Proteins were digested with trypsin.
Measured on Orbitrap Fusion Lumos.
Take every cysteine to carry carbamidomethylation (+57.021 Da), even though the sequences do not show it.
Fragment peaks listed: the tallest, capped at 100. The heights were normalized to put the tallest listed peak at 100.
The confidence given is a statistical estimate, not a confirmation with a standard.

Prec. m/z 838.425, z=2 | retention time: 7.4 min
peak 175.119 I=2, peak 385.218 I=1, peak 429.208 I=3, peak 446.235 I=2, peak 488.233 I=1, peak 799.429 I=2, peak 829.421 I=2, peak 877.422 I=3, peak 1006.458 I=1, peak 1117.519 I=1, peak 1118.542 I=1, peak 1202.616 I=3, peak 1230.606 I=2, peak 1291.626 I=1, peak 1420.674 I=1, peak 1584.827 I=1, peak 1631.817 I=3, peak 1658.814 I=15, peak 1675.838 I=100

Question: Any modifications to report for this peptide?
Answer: No, none.

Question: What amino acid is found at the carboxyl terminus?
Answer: Arginine, written R.

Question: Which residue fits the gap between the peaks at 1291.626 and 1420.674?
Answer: It works out to 129.048, which fits glutamate (E) (residue mass 129.043).

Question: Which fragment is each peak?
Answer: 175.119 is y(1); 385.218 is b(3); 429.208 is y(4)-NH3; 446.235 is y(4); 799.429 is b(7); 829.421 is prec-H2O^2; 877.422 is y(8); 1006.458 is y(9); 1117.519 is b(10); 1202.616 is a(11); 1230.606 is b(11); 1291.626 is y(12); 1420.674 is y(13); 1675.838 is prec

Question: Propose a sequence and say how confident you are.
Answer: RVETALEACSLPSSR
Certainty: near certain

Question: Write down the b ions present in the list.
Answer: b3, b7, b10 and b11.